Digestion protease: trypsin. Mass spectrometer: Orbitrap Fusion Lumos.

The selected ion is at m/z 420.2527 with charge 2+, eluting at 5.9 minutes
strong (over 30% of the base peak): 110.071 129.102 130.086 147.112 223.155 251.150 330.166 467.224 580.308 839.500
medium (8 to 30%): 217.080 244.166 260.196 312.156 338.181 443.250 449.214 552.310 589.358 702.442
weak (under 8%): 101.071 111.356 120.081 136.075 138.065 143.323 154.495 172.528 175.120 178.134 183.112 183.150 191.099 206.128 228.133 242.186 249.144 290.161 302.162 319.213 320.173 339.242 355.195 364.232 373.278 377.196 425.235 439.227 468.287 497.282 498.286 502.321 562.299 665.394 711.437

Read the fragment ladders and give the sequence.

The neutral mass is 838.491 Da for the 2+ precursor at m/z 420.2527.

y ions in order from the C-terminus, measured from water plus a proton (19.018):
y1 147.112: +128.094 = K
y2 260.196: +113.084 = L/I
y3 373.278: +113.082 = L/I
y4 502.321: +129.043 = E
y5 589.358: +87.037 = S
y6 702.442: +113.084 = L/I
Last y -> MH+ (whole peptide): 137.06 = H

b fragments, read from the N-terminus, starting with one proton (1.007):
b2 251.150: +250.143 = maybe H + L/I; order not shown
b3 338.181: +87.031 = S
b4 467.224: +129.043 = E
b5 580.308: +113.084 = L/I
(MH+ - H2O) less the final b ion: 241.18 = maybe K + L/I; order not shown

The matched sequence, HLSELLK, has a theoretical mass of 838.491 Da. The masses do not tell L from I, so that choice is not read from the ladders.

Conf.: 99%
Peak annotations:
y1 147.112
y2 260.196
y3 373.278
y4 502.321
y5 589.358
y6 702.442
b2 251.150
b3 338.181
b4 467.224
b5 580.308
y1-18 129.102
y1-17 130.086
y2-18 242.186
b3-18 320.173
b4-18 449.214
b5-18 562.299
a2 223.155
a4 439.227
a5 552.310
precursor 839.500
internal SE 217.080
internal LSE-18 312.156
internal LSE 330.166
internal LSEL 443.250
immonium H 110.071